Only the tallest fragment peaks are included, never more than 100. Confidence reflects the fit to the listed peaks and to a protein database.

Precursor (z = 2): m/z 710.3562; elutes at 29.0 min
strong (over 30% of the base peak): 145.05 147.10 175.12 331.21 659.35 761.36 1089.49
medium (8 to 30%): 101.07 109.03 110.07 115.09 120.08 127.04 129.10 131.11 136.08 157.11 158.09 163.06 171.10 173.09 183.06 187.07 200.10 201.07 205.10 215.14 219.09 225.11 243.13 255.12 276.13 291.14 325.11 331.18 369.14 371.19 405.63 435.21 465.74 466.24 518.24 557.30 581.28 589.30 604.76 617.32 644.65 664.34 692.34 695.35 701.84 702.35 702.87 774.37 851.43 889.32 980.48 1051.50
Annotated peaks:
175.12 → y1 +R
331.21 → y3 +GV
659.35 → y7
774.37 → y8 +N(+0.98)
465.74 → y9^2+ +R
205.10 → b2 +FG
276.13 → b3 +A
761.36 → b7
1089.49 → b11
157.11 → y1-18
158.09 → y1-17
701.84 → precursor-17^2+
120.08 → imm(F)
466.24 → y9^2+ isotope
First choice: FGAVDRN(+0.98)GVGDGVR
Estimated confidence: very high, 99%
Runners-up: none
Modifications: deamidation on N7
Elemental formula: C59H94N20O21
Theoretical neutral mass: 1418.6902 Da
Precursor mass error: +5.4 ppm
Share of listed intensity explained: 39%
Backbone bonds with an ion: 7 of 13
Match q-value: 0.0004
Protein match: EFHB C-terminal EF-hand domain-containing protein (CHLRE_18g749947v5, A0A2K3CNK8)
Protein's organism: Chlamydomonas reinhardtii
Precursor neutral mass: 1418.698 Da
Order not fixed by the main ion series: F1-G2, V4-D5, G8-D11, G12-V13

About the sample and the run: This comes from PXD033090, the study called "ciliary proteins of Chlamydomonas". The analysed material came from Chlamydomonas reinhardtii. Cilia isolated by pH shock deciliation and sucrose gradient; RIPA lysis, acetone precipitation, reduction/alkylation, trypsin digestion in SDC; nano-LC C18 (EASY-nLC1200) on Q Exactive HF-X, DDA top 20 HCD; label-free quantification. The protease used was trypsin. Fragmentation | HCD.